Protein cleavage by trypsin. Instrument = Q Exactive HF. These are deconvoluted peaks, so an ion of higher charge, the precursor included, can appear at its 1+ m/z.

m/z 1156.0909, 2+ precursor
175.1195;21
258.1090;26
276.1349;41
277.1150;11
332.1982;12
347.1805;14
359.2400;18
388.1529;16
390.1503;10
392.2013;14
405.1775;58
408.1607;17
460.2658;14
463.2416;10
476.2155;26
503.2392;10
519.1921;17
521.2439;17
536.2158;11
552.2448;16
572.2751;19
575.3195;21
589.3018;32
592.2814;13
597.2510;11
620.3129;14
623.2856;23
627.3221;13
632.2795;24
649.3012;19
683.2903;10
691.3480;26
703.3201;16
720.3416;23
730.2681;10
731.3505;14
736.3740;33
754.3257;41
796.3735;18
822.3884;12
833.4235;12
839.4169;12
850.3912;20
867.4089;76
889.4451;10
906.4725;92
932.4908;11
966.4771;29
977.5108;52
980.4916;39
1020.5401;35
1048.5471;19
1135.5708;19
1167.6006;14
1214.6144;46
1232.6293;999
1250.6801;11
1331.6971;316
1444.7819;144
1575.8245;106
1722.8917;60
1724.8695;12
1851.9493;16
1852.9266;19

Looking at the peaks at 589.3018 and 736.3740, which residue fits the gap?
The gap amounts to 147.0722; the matching residue is phenylalanine (F) at residue mass 147.0684.

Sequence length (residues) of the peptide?
Length: 21 residues.

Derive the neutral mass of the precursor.
The value is 2310.167 Da, the product of (m/z − 1.00728) and 2.

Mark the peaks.
  175.1195 y1 +R
  359.2400 y3 +AL
  575.3195 y5 +SE
  906.4725 y8 +PSF
  977.5108 y9 +A
  1048.5471 y10 +A
  1135.5708 y11 +S
  1232.6293 y12 +P
  1331.6971 y13 +V
  1444.7819 y14 +I
  1575.8245 y15 +M
  1722.8917 y16 +F
  1851.9493 y17 +E
  332.1982 b3 +LAF
  589.3018 b5 +QE
  736.3740 b6 +F
  867.4089 b7 +M
  980.4916 b8 +I
  889.4451 y8-NH3
  1214.6144 y12-H2O
  572.2751 b5-NH3
  850.3912 b7-NH3
  839.4169 a7
  258.1090 internal QE
  276.1349 internal FQ
  390.1503 internal EFM-H2O
  392.2013 internal FMI
  405.1775 internal FQE
  408.1607 internal EFM
  476.2155 internal AFQE
  521.2439 internal EFMI
  536.2158 internal QEFM
  552.2448 internal FQEF

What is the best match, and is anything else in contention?
LAFQEFMIVPSAAPSFSEALR
Assignment confidence: confident, 99%